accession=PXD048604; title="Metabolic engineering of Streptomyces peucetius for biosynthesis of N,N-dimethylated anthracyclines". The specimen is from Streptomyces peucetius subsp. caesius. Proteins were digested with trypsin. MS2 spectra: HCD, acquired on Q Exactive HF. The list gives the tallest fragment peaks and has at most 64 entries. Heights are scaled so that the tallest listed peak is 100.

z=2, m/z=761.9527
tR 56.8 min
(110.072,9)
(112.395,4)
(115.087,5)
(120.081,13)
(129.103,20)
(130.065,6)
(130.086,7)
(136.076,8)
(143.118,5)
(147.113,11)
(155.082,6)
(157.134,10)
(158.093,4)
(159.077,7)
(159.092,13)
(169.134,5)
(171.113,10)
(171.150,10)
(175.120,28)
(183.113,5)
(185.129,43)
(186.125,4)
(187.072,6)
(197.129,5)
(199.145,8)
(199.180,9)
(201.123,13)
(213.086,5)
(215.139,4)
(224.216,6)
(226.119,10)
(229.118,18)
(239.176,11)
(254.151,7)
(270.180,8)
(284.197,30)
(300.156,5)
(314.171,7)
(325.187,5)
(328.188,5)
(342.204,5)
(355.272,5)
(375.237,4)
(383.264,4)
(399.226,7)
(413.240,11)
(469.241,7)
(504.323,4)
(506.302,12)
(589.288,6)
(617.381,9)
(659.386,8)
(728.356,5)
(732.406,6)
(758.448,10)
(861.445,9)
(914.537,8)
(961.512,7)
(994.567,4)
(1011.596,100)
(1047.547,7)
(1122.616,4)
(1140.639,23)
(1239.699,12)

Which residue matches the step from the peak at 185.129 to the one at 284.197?
The distance between the peaks is 99.068, which fits the residue mass of valine (V), 99.068.

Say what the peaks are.
y1 +R (175.120) | y3 +LS (375.237) | y6 +NAV (659.386) | y7 +V (758.448) | y9 +GV (914.537) | y10 +P (1011.596) | y10(2+) (506.302) | y11 +E (1140.639) | y12 +V (1239.699) | b2 +IA (185.129) | b3 +V (284.197) | b4 +V (383.264) | y1-NH3 (158.093) | y10-NH3 (994.567) | y11-H2O (1122.616) | a2 (157.134) | a4 (355.272) | internal AV-CO (143.118) | internal PG (155.082) | internal AV (171.113) | internal VV-CO (171.150) | internal LS-H2O (183.113) | internal VV (199.145) | internal LS (201.123) | internal VE (229.118) | internal PGV (254.151) | internal AVV (270.180) | internal VVE (328.188) | internal AVVE (399.226)

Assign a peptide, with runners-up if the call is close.
IAVVEPGVVNAVLSR (99%)

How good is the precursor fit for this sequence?
The error is +1.9 ppm, given a calculated m/z of 761.9512.

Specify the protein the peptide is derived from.
FAD-binding protein (OGH68_13270, A0ABY6I5T8), residues 105 to 119.

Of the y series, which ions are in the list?
y1, y3, y6, y7, y9, y10, y11 and y12.

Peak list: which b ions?
b2, b3 and b4.